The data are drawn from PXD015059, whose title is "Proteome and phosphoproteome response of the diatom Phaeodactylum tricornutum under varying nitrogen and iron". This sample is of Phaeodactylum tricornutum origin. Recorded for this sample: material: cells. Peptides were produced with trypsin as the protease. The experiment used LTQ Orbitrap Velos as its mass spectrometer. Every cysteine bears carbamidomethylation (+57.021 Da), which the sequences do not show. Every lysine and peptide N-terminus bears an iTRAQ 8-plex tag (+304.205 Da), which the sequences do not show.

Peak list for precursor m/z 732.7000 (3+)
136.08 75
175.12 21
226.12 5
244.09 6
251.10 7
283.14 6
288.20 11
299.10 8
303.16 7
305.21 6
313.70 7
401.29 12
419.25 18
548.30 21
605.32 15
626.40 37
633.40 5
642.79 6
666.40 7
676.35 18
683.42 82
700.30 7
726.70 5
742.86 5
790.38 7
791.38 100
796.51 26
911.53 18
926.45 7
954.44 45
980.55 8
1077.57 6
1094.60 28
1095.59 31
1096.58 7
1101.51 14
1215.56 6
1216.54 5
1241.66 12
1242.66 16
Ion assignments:
m/z 136.08: imm. Y
m/z 175.12: y1
m/z 226.12: internal PQ
m/z 244.09: internal GAD
m/z 283.14: internal GPQ
m/z 288.20: y2
m/z 305.21: whole tag
m/z 313.70: y5^2
m/z 401.29: y3
m/z 419.25: b1
m/z 548.30: b2
m/z 605.32: b3
m/z 626.40: y5
m/z 666.40: y6-NH3
m/z 676.35: b4
m/z 683.42: y6
m/z 726.70: parent-H2O^3
m/z 791.38: b5
m/z 796.51: y7
m/z 911.53: y8
m/z 926.45: a6
m/z 954.44: b6
m/z 980.55: y9-H2O
m/z 1077.57: y10-H2O
m/z 1095.59: y10
m/z 1101.51: b7
m/z 1242.66: y11
Candidate: NEGADYFN[Ammonia-loss]SDIGPQILR (70%); alternatively anything else (30%)
Measured neutral mass: 2195.078 Da